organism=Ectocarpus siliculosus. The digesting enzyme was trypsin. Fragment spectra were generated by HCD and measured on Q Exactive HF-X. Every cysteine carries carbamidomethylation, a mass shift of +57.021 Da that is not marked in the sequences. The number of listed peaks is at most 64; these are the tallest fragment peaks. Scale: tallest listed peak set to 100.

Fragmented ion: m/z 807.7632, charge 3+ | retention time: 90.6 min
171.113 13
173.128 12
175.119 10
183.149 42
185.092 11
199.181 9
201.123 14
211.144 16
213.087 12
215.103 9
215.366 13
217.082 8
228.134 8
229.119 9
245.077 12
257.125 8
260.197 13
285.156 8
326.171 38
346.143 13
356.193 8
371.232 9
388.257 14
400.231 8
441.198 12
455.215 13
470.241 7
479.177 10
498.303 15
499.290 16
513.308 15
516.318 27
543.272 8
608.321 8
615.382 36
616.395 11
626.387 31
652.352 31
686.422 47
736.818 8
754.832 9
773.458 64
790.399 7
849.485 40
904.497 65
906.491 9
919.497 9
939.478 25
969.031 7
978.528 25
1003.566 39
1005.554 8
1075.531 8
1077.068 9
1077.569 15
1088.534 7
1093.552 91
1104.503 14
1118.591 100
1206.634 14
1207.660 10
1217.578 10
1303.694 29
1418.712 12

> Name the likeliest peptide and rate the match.
KGVEVLFMVDPIDEYAVQQLK
Confidence: 0.99
Alternatives: none

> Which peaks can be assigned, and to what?
1118.591 -> b10 | 1093.552 -> y9 | 904.497 -> b8 | 773.458 -> b7 | 686.422 -> y6 | 183.149 -> int PI-CO | 849.485 -> y7 | 1003.566 -> b9 | 326.171 -> int DPI | 615.382 -> y5 | 626.387 -> b6 | 652.352 -> y11++ | 1303.694 -> y11 | 516.318 -> y4 | 978.528 -> y8 | 211.144 -> int PI | 499.290 -> y4-NH3 | 498.303 -> y4-H2O | 513.308 -> b5 | 201.123 -> int VE-CO | 388.257 -> y3 | 1206.634 -> y10 | 260.197 -> y2 | 346.143 -> int MVD | 171.113 -> int AV | 455.215 -> int PIDE | 1418.712 -> y12 | 441.198 -> int DPID | 245.077 -> int DE | 213.087 -> int DP | 185.092 -> int DP-CO | 479.177 -> int DEYA | 371.232 -> y3-NH3 | 215.103 -> int VD | 229.119 -> int VE | 257.125 -> int QQ | 356.193 -> int VQQ | 228.134 -> int VQ | 608.321 -> b11++ | 217.082 -> int DE-CO | 1075.531 -> y9-H2O

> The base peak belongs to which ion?
The ion b10 gives the peak at m/z 1118.591; it corresponds to the first 10 residues (KGVEVLFMVD), charge 1+.

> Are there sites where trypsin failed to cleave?
1: after K1.

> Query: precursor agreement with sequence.
The deviation from the calculated m/z of 807.7627 is +0.7 ppm.

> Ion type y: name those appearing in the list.
y2, y3, y4, y5, y6, y7, y8, y9, y10, y11 and y12.